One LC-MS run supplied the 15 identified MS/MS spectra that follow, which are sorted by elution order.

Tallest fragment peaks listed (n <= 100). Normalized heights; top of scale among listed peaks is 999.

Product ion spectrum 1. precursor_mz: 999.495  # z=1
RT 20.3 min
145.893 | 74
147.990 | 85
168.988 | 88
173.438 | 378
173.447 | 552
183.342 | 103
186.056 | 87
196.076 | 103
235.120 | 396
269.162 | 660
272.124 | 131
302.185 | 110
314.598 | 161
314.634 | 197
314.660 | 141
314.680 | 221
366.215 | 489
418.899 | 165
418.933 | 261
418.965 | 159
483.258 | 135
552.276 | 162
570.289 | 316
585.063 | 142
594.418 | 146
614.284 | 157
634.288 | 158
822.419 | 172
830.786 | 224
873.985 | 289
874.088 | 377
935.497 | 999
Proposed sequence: AEAM[Oxidation]KSPHI
Reliability: probable
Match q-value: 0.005
Fragment assignments: 269.162 = y_2; 272.124 = b_3; 366.215 = y_3; 483.258 = b_5-64; 570.289 = b_6-64; 634.288 = b_6; 935.497 = precursor-64

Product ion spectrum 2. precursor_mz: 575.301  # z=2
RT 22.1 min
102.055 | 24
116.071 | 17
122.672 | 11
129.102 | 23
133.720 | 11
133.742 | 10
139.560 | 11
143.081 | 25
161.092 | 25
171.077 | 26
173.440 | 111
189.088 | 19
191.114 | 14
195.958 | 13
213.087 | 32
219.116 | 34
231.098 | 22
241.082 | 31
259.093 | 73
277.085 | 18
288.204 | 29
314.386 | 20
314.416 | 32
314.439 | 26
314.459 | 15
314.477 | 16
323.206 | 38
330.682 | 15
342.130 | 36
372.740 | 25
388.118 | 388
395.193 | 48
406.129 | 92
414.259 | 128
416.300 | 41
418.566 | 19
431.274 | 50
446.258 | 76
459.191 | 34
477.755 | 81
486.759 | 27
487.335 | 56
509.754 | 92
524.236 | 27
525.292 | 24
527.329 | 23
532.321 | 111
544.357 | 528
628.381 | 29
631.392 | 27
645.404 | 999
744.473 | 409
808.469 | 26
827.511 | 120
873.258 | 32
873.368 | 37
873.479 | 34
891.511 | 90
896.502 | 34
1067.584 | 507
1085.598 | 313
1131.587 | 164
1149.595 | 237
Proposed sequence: EEM[Oxidation]VTGAKRL
Reliability: confident
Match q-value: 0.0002
Fragment assignments: 102.055 = a_1; 231.098 = a_2; 241.082 = b_2-18; 259.093 = b_2; 277.085 = internal EM[Oxidation]; 288.204 = y_2; 323.206 = y_6^2; 342.130 = b_3-64; 372.740 = y_7^2; 388.118 = b_3-18; 406.129 = b_3; 414.259 = y_8-64^2; 416.300 = y_3; 446.258 = y_8^2; 487.335 = y_4; 509.754 = b_9^2; 527.329 = y_5-17; 544.357 = y_5; 628.381 = y_6-17; 645.404 = y_6; 744.473 = y_7; 827.511 = y_8-64; 891.511 = y_8; 1149.595 = precursor

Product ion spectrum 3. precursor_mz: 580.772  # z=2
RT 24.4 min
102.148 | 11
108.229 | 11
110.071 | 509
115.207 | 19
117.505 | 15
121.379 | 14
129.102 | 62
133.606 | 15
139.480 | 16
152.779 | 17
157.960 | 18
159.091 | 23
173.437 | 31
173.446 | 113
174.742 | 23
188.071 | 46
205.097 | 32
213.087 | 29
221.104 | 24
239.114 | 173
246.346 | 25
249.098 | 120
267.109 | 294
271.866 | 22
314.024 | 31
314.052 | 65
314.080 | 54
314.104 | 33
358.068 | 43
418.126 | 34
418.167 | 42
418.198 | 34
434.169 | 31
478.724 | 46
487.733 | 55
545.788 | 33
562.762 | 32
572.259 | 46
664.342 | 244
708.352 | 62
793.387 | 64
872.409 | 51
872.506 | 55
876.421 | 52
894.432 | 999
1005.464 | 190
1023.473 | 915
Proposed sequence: HETETRTTW
Reliability: confident
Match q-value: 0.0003
Fragment assignments: 110.071 = Imm-H; 159.091 = Imm-W; 205.097 = y_1; 239.114 = a_2; 267.109 = b_2; 478.724 = b_8^2; 572.259 = precursor-17^2; 664.342 = y_5; 793.387 = y_6; 876.421 = y_7-18; 894.432 = y_7; 1005.464 = y_8-18; 1023.473 = y_8

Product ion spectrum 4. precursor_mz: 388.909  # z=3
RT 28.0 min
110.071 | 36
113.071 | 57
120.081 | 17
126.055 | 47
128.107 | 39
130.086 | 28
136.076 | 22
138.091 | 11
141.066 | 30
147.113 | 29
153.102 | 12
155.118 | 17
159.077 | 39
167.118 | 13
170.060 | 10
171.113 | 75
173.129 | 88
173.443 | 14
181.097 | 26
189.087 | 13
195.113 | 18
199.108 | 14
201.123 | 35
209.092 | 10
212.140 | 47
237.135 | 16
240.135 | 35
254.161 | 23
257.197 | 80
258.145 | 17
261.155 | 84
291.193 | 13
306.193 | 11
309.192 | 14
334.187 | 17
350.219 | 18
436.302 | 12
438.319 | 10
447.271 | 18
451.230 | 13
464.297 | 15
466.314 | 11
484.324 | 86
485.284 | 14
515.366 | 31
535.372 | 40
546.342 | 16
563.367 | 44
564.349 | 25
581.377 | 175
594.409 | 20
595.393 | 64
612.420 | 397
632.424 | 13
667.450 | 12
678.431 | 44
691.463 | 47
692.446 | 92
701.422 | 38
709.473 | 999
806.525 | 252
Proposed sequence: GTVTPPPRLVK
Reliability: confident
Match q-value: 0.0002
Fragment assignments: 130.086 = y_1-17; 141.066 = b_2-18; 147.113 = y_1; 159.077 = b_2; 167.118 = internal PP-28; 171.113 = internal TP-28; 173.129 = internal TV-28; 181.097 = internal TP-18; 195.113 = internal PP; 199.108 = internal TP; 201.123 = internal TV; 240.135 = b_3-18; 254.161 = internal PR; 258.145 = b_3; 464.297 = internal PPRL; 466.314 = internal PRLV; 515.366 = y_4; 563.367 = internal PPRLV; 595.393 = y_5-17; 612.420 = y_5; 692.446 = y_6-17; 709.473 = y_6; 806.525 = y_7

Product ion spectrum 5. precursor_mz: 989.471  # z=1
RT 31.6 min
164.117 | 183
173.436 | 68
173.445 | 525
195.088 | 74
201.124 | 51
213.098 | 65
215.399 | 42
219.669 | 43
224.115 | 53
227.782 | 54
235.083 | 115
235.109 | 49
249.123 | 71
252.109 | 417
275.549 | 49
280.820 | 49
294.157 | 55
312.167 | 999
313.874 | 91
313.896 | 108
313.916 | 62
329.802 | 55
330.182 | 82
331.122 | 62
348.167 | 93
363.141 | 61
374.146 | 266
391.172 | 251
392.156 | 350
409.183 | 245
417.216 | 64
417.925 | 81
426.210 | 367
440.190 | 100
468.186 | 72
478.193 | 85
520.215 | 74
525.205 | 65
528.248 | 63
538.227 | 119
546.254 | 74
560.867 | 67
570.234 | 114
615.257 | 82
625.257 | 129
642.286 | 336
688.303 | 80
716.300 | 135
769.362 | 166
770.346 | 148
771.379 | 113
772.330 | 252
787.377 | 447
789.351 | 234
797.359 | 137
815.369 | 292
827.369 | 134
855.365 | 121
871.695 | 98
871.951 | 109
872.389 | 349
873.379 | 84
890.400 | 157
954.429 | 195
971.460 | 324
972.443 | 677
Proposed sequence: VTFSENHGV
Reliability: confident
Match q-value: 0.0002
Fragment assignments: 195.088 = internal HG; 201.124 = b_2; 224.115 = internal NH-28; 235.109 = internal FS; 249.123 = internal TF; 252.109 = internal NH; 294.157 = y_3-18; 312.167 = y_3; 409.183 = y_4-17; 417.216 = b_4-18; 426.210 = y_4; 468.186 = internal SENH; 478.193 = internal FSEN; 538.227 = y_5-17; 546.254 = b_5-18; 625.257 = y_6-17; 642.286 = y_6; 772.330 = y_7-17; 787.377 = a_7; 789.351 = y_7; 797.359 = b_7-18; 815.369 = b_7; 855.365 = b_8-17; 872.389 = b_8; 873.379 = y_8-17; 890.400 = y_8; 971.460 = precursor-18; 972.443 = precursor-17

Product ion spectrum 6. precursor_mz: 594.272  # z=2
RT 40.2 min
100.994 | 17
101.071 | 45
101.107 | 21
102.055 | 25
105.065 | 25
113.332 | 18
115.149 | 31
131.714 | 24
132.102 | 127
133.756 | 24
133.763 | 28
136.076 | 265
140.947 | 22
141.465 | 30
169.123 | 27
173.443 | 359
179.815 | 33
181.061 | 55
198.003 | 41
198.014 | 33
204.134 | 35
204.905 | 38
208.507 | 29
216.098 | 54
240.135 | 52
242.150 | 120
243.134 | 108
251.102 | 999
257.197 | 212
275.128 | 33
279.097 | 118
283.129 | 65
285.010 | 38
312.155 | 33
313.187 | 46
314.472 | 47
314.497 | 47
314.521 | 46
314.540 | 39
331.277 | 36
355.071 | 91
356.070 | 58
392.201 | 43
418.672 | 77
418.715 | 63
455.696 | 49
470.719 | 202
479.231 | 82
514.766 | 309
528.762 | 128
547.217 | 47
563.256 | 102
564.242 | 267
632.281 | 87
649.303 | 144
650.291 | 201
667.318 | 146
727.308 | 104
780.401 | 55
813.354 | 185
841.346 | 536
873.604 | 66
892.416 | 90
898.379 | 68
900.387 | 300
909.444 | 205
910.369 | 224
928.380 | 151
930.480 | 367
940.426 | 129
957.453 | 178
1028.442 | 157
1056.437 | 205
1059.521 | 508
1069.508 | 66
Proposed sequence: DYERYNSQL
Reliability: confident
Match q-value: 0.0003
Fragment assignments: 101.071 = Imm-Q; 102.055 = Imm-E; 132.102 = y_1; 136.076 = Imm-Y; 242.150 = y_2-18; 243.134 = y_2-17; 251.102 = a_2; 279.097 = b_2; 547.217 = b_4-17; 563.256 = internal ERYN; 564.242 = b_4; 727.308 = b_5; 780.401 = y_6; 813.354 = a_6; 841.346 = b_6; 892.416 = y_7-17; 900.387 = a_7; 909.444 = y_7; 910.369 = b_7-18; 928.380 = b_7; 1028.442 = a_8; 1056.437 = b_8

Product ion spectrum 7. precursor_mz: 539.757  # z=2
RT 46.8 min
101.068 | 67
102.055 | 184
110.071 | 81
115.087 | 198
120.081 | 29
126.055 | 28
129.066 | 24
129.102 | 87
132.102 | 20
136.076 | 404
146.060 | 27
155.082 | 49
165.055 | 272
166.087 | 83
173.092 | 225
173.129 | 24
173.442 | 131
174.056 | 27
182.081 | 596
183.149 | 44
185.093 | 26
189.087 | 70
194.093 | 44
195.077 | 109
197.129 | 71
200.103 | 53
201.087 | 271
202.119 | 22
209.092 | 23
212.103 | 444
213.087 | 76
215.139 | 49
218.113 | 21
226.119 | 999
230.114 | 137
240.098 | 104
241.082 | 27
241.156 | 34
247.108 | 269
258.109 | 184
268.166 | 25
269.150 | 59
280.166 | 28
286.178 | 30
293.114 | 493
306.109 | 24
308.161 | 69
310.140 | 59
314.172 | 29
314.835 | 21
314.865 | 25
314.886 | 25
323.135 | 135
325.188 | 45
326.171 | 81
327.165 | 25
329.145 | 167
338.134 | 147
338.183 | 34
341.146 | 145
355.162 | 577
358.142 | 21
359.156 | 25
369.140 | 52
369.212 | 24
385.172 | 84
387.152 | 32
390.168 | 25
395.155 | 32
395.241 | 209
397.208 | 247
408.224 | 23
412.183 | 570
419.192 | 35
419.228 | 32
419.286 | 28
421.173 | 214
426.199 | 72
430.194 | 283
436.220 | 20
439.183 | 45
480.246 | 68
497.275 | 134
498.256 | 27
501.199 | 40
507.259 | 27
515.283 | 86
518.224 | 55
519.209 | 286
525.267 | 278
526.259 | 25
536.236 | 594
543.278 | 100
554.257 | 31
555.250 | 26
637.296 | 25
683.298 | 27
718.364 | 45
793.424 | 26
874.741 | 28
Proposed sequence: AEQTLPQEY
Reliability: confident
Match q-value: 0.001
Fragment assignments: 102.055 = Imm-E; 136.076 = Imm-Y; 173.092 = a_2; 182.081 = y_1; 201.087 = b_2; 293.114 = y_2-18; 329.145 = b_3; 341.146 = internal EQT-18; 355.162 = internal PQE; 359.156 = internal EQT; 412.183 = b_4-18; 421.173 = y_3-18; 430.194 = b_4; 439.183 = y_3; 515.283 = a_5; 518.224 = y_4-18; 519.209 = y_4-17; 525.267 = b_5-18; 536.236 = y_4; 543.278 = b_5

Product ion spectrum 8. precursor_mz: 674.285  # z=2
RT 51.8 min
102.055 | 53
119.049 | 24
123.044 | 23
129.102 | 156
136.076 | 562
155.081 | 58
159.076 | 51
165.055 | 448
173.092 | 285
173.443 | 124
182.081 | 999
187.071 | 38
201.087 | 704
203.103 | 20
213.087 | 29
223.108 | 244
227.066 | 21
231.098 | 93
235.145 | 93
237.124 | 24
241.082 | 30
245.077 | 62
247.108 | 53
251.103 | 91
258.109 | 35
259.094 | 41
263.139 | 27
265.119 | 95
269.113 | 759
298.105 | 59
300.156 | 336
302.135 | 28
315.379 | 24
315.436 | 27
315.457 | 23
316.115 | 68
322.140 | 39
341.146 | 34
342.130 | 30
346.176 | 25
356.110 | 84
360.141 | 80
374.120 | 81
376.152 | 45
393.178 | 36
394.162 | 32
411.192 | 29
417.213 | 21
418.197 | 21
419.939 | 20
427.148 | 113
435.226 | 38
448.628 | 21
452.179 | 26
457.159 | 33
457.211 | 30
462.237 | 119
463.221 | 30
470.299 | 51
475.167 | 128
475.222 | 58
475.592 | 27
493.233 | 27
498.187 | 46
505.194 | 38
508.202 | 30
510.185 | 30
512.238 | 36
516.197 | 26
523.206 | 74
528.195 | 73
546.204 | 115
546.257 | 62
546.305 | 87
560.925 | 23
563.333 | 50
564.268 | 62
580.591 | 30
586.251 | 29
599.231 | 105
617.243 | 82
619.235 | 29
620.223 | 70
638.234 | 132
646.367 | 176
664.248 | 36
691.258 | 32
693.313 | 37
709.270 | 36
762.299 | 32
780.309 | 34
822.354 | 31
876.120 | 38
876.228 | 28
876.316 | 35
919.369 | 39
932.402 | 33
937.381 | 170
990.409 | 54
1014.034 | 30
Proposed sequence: AEVYTEEDAASY
Reliability: confident
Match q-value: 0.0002
Fragment assignments: 102.055 = Imm-E; 136.076 = Imm-Y; 159.076 = internal AS; 173.092 = a_2; 182.081 = y_1; 187.071 = internal DA; 201.087 = b_2; 203.103 = internal TE-28; 213.087 = internal TE-18; 227.066 = internal ED-18; 231.098 = internal TE; 235.145 = internal VY-28; 237.124 = internal YT-28; 241.082 = internal EE-18; 245.077 = internal ED; 247.108 = internal YT-18; 251.103 = y_2-18; 258.109 = internal DAA; 259.094 = internal EE; 263.139 = internal VY; 265.119 = internal YT; 269.113 = y_2; 298.105 = internal EDA-18; 300.156 = b_3; 316.115 = internal EDA; 322.140 = y_3-18; 342.130 = internal TEE-18; 356.110 = internal EED-18; 360.141 = internal TEE; 374.120 = internal EED; 376.152 = internal YTE-18; 393.178 = y_4-18; 394.162 = internal YTE; 411.192 = y_4; 435.226 = a_4; 463.221 = b_4; 475.167 = internal TEED; 493.233 = internal EVYT; 508.202 = y_5-18; 523.206 = internal YTEE; 546.257 = b_5-18; 564.268 = b_5; 693.313 = b_6; 822.354 = b_7; 919.369 = b_8-18; 937.381 = b_8; 990.409 = b_9-18

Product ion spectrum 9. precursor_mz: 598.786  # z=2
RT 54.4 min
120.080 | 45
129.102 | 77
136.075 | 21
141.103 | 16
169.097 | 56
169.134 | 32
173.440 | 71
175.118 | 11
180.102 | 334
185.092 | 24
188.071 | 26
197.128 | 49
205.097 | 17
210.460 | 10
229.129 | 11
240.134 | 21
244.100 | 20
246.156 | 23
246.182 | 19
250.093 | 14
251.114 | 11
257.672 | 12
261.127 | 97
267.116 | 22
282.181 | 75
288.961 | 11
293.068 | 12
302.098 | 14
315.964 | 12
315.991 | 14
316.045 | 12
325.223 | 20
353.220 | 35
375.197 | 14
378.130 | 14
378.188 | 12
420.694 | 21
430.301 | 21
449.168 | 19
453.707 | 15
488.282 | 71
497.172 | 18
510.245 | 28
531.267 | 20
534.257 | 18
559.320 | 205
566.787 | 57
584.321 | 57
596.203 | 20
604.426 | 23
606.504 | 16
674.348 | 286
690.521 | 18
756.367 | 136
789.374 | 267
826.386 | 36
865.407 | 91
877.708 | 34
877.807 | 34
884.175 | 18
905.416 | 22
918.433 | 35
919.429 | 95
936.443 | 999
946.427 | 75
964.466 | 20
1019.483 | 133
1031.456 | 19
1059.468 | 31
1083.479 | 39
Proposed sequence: IM[Oxidation]FDDAIERA
Reliability: confident
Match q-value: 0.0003
Fragment assignments: 120.080 = Imm-F; 197.128 = b_2-64; 229.129 = y_2-17; 246.156 = y_2; 261.127 = b_2; 302.098 = internal DDA; 375.197 = y_3; 378.130 = internal FDD; 449.168 = internal FDDA; 488.282 = y_4; 559.320 = y_5; 566.787 = precursor-64^2; 674.348 = y_6; 789.374 = y_7; 918.433 = y_8-18; 936.443 = y_8; 1019.483 = y_9-64; 1083.479 = y_9

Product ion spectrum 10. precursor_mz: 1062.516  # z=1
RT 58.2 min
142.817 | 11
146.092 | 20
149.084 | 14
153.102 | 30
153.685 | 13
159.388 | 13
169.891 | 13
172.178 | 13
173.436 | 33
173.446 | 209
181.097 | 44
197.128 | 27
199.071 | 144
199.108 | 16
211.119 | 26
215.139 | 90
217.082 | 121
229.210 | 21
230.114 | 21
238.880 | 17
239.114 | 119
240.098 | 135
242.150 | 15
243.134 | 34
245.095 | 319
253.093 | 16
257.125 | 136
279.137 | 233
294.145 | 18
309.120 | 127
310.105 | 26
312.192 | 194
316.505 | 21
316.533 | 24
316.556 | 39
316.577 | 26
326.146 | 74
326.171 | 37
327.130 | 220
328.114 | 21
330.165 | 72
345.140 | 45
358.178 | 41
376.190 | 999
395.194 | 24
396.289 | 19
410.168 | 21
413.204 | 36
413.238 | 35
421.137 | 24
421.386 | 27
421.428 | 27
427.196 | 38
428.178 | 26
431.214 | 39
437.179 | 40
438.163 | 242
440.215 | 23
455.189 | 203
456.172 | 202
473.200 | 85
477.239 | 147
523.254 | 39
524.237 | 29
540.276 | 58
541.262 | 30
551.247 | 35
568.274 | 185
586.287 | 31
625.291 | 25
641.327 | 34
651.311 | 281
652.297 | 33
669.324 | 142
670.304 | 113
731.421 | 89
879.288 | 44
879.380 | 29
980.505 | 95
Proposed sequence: QQSELTPM[Oxidation]L
Reliability: confident
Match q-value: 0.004
Fragment assignments: 215.139 = y_2-64; 257.125 = b_2; 279.137 = y_2; 312.192 = y_3-64; 327.130 = internal QSE-18; 330.165 = internal SEL; 345.140 = internal QSE; 358.178 = y_3-18; 376.190 = y_3; 413.238 = y_4-64; 431.214 = internal SELT; 455.189 = b_4-18; 456.172 = b_4-17; 473.200 = b_4; 477.239 = y_4; 568.274 = b_5-18; 586.287 = b_5; 669.324 = b_6-18; 670.304 = b_6-17

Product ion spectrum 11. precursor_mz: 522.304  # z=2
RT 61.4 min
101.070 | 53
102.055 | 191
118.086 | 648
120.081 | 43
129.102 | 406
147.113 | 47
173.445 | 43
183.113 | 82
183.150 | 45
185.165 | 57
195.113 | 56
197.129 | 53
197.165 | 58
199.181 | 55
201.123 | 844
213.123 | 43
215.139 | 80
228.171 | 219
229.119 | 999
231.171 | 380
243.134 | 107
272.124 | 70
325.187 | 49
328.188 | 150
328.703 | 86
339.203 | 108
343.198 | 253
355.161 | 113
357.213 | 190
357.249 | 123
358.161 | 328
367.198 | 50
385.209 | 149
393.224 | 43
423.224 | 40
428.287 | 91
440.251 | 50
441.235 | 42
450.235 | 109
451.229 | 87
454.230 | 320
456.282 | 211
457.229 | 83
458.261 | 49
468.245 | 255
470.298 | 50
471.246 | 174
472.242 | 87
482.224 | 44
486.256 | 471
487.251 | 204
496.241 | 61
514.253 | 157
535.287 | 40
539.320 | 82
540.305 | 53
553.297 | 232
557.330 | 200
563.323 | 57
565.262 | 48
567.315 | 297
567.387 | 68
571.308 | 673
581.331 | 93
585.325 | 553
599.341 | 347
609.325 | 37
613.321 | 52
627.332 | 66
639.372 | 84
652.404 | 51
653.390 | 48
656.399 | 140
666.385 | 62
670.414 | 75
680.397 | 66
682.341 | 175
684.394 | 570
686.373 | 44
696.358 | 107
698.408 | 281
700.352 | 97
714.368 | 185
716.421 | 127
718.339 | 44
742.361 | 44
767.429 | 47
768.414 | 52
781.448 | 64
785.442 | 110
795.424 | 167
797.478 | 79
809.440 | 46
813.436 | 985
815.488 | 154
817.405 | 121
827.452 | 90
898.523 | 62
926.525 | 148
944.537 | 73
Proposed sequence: VEVKDIELV
Reliability: probable
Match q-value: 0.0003
Fragment assignments: 102.055 = Imm-E; 118.086 = y_1; 201.123 = a_2; 215.139 = internal IE-28; 228.171 = internal VK; 229.119 = b_2; 231.171 = y_2; 243.134 = internal IE; 328.188 = b_3; 339.203 = internal EVK-18; 343.198 = internal VKD; 357.213 = internal EVK; 358.161 = internal DIE; 428.287 = a_4; 456.282 = b_4; 471.246 = internal DIEL; 472.242 = internal EVKD; 486.256 = internal KDIE; 553.297 = b_5-18; 571.308 = b_5; 656.399 = a_6; 666.385 = b_6-18; 684.394 = b_6; 698.408 = y_6-18; 716.421 = y_6; 785.442 = a_7; 795.424 = b_7-18; 797.478 = y_7-18; 813.436 = b_7; 815.488 = y_7; 898.523 = a_8; 926.525 = b_8; 944.537 = y_8

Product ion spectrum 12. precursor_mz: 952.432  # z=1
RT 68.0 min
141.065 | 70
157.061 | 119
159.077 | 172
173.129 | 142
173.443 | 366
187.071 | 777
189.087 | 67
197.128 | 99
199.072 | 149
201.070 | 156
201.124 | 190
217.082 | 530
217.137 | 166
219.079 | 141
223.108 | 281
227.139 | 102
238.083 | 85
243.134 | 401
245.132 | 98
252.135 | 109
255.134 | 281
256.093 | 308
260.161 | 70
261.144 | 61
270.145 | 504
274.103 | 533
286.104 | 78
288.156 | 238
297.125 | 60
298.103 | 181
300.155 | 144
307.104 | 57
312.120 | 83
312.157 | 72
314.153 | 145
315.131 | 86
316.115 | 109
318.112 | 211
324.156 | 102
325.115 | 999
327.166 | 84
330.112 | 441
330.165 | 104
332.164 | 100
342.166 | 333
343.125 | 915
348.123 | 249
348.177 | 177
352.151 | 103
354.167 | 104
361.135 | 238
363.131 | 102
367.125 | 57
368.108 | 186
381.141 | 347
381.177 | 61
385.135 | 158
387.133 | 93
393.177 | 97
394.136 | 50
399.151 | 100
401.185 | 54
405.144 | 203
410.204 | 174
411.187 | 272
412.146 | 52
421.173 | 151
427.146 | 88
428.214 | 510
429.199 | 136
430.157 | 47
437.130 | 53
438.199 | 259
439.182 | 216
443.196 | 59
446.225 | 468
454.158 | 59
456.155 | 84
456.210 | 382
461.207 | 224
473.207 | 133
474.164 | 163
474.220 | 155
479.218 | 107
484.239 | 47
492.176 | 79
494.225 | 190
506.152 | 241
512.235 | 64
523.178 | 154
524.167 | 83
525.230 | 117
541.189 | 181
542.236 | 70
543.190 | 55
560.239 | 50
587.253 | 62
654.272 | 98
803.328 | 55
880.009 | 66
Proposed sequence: GESSIMSEI
Reliability: confident
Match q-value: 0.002
Fragment assignments: 159.077 = a_2; 187.071 = b_2; 243.134 = y_2-18; 261.144 = y_2; 270.145 = internal SSI-18; 274.103 = b_3; 288.156 = internal SSI; 314.153 = internal SIM-18; 330.112 = internal MSE-18; 330.165 = y_3-18; 332.164 = internal SIM; 343.125 = b_4-18; 348.123 = internal MSE; 348.177 = y_3; 361.135 = b_4; 446.225 = a_5; 456.210 = b_5-18; 461.207 = y_4-18; 474.220 = b_5; 479.218 = y_4; 587.253 = b_6-18; 803.328 = b_8-18

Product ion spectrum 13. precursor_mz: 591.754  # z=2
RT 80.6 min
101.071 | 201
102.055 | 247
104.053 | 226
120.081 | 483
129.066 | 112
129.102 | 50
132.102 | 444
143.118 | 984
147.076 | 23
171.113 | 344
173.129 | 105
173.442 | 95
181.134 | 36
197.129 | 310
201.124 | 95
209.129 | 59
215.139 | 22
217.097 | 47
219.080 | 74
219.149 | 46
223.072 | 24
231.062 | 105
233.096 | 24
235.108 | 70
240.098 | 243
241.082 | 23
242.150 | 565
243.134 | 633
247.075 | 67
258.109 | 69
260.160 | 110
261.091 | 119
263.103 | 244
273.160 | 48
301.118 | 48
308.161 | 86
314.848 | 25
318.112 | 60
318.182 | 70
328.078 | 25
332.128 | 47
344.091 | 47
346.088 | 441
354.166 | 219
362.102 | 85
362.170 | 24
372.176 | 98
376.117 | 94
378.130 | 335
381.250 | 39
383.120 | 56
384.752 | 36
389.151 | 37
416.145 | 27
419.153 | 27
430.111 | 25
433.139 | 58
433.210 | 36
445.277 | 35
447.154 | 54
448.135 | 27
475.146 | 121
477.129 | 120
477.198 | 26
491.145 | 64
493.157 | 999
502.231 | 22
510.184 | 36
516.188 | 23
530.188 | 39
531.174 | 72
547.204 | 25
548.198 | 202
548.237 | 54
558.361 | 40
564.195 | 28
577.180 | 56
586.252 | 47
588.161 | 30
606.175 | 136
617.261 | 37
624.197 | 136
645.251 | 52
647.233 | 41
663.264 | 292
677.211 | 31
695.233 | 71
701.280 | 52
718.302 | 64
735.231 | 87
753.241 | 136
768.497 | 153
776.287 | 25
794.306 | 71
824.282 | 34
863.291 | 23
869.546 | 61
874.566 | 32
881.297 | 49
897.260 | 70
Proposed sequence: AVFDDDMEQL
Reliability: confident
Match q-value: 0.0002
Fragment assignments: 101.071 = Imm-Q; 102.055 = Imm-E; 104.053 = Imm-M; 120.081 = Imm-F; 132.102 = y_1; 143.118 = a_2; 171.113 = b_2; 242.150 = y_2-18; 243.134 = y_2-17; 260.160 = y_2; 318.182 = b_3; 346.088 = internal DDD; 362.102 = internal DDM; 362.170 = internal VFD; 372.176 = y_3-17; 376.117 = internal DME; 378.130 = internal FDD; 389.151 = internal MEQ; 433.210 = b_4; 477.129 = internal DDDM; 477.198 = internal VFDD; 491.145 = internal DDME; 493.157 = internal FDDD; 502.231 = y_4-18; 548.237 = b_5; 617.261 = y_5-18; 645.251 = b_6-18; 663.264 = b_6; 776.287 = b_7-18; 794.306 = b_7

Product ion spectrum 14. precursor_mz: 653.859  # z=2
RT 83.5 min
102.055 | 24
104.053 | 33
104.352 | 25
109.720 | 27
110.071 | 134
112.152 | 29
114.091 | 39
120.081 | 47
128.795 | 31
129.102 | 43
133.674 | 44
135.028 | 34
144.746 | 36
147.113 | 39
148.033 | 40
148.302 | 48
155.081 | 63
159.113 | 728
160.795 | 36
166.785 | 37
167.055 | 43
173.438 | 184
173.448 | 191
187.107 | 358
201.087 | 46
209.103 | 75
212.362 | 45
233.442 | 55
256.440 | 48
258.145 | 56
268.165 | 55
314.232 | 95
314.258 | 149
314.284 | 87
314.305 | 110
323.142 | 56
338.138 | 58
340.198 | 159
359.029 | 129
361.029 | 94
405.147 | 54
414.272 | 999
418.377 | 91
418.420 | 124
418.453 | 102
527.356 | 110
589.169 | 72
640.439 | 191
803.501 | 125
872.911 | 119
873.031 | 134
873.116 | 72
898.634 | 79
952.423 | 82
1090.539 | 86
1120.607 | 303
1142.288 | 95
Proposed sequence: SVADMYLLPGLK
Reliability: confident
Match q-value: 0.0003
Fragment assignments: 104.053 = Imm-M; 129.102 = y_1-18; 147.113 = y_1; 155.081 = internal PG; 159.113 = a_2; 187.107 = b_2; 258.145 = b_3; 268.165 = internal LPG; 414.272 = y_4; 527.356 = y_5; 640.439 = y_6; 803.501 = y_7; 1120.607 = y_10

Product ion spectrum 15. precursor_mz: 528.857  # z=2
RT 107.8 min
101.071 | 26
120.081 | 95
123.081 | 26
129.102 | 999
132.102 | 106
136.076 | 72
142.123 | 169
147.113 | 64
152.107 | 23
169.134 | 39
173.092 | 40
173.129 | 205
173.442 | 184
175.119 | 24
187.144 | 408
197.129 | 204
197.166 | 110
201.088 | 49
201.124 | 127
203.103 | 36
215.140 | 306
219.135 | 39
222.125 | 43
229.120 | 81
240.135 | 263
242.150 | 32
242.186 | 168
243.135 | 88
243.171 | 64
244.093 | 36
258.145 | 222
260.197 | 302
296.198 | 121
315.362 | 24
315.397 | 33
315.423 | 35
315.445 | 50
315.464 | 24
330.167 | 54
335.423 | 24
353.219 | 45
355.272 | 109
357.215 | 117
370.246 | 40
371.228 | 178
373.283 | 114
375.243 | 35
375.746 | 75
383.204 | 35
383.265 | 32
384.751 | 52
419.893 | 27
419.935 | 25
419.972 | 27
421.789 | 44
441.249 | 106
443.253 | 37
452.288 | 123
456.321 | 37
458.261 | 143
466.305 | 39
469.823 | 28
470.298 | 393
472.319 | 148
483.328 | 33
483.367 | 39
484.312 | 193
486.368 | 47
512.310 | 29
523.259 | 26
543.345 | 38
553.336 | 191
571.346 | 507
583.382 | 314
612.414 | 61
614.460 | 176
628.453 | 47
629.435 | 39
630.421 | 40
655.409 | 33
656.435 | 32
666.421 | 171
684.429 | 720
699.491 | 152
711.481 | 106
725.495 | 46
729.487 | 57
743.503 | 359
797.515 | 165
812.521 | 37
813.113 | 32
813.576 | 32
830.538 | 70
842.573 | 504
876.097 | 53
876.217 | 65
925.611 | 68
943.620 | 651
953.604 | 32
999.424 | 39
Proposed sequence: ITVEKIIKI
Reliability: confident
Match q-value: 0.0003
Fragment assignments: 132.102 = y_1; 173.129 = internal TV-28; 187.144 = a_2; 197.129 = b_2-18; 201.124 = internal TV; 215.140 = b_2; 229.120 = internal VE; 240.135 = internal EK-18; 242.186 = y_2-18; 243.171 = y_2-17; 258.145 = internal EK; 260.197 = y_2; 296.198 = b_3-18; 330.167 = internal TVE; 353.219 = internal EKI-18; 355.272 = y_3-18; 357.215 = internal VEK; 371.228 = internal EKI; 373.283 = y_3; 421.789 = y_7^2; 443.253 = b_4; 458.261 = internal TVEK; 470.298 = internal VEKI; 483.367 = internal KIIK; 484.312 = internal EKII; 486.368 = y_4; 553.336 = b_5-18; 571.346 = b_5; 614.460 = y_5; 656.435 = a_6; 666.421 = b_6-18; 684.429 = b_6; 725.495 = y_6-18; 743.503 = y_6; 797.515 = b_7; 842.573 = y_7; 925.611 = b_8; 943.620 = y_8

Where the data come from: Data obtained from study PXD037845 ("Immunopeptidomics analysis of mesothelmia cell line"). In terms of species, the sample is from Homo sapiens. These are peptides measured without any protease digest. Analysis was carried out on Orbitrap Fusion.